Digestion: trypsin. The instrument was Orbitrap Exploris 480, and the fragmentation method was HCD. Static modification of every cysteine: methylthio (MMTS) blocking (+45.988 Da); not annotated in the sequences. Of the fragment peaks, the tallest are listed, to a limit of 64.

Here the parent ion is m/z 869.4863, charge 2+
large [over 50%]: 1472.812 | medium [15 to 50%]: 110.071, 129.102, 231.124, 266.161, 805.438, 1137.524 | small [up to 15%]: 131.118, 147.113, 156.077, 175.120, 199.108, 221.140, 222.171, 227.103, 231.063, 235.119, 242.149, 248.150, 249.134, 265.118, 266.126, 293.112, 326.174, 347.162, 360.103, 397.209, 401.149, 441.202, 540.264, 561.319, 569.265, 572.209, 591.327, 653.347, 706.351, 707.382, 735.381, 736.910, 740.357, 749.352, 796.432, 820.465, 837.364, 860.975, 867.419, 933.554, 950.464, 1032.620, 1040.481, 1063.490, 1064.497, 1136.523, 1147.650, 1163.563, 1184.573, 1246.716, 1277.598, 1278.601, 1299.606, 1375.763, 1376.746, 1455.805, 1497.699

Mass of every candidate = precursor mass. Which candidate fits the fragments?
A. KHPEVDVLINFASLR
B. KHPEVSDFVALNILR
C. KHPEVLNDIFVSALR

KHPEVDVLINFASLR, candidate A. The b and y ions that match come to 14 for A, 9 for B and 9 for C.

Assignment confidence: confident
Matched peaks: 1472.812 y13, 266.161 b2, 805.438 y14++, 110.071 Imm-H, 796.432 y14-H2O++, 736.910 y13++, 1147.650 y10, 933.554 y8, 1246.716 y11, 1032.620 y9, 248.150 b2-H2O, 1375.763 y12, 820.465 y7, 707.382 y6, 227.103 internal PE, 235.119 internal HP, 175.120 y1, 249.134 b2-NH3, 441.202 internal PEVD, 860.975 parent-NH3++, 199.108 internal PE-CO, 540.264 internal PEVDV, 653.347 internal PEVDVL, 591.327 b5, 706.351 b6